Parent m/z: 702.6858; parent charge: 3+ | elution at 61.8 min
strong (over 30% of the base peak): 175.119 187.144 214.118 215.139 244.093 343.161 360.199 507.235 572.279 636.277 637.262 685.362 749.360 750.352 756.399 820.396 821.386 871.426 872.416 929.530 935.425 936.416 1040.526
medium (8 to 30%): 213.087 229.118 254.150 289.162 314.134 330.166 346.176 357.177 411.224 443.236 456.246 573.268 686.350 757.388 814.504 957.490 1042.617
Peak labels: 175.12: y1; 214.12: b2; 289.16: y2; 330.17: int TLD; 343.16: b3; 357.18: int NQ[Deamidated]I; 360.20: y3; 443.24: y4-CH4SO; 456.25: b4; 507.24: y4; 572.28: y5-CH4SO; 636.28: y5; 685.36: y6-CH4SO; 749.36: y6; 756.40: y7-CH4SO; 820.40: y7; 871.43: y8-CH4SO; 935.43: y8; 957.49: b9; 1040.53: b10-H2O
Possible identities:
1) VNQ[Deamidated]IGTLTETLDAIEM[Oxidation]ANR: fairly high
2) VN[Deamidated]QIGTLTETLDAIEM[Oxidation]ANR: very low
Modified residues: deamidation on Q3 and oxidation on M16
Calculated mass: 2105.0310 Da
Explained intensity: 56%
Bond coverage: 12 of 18
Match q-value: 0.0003
Organism: Acetivibrio thermocellus
Observed mass: 2105.036 Da
Order not shown by the fragments: V1-N2, G5-E9, T10-L11

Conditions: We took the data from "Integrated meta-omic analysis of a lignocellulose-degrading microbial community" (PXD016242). Experimental condition: organism: SEM1b microbial consortium (Ruminiclostridium thermocellum, Coprothermobacter proteolyticus, Methanothermobacter thermautotrophicus and others); material: cells from culture; medium: spruce cellulose medium; time: 23 h. The proteins were cleaved with trypsin. Precursors were fragmented using HCD; instrument: Q Exactive.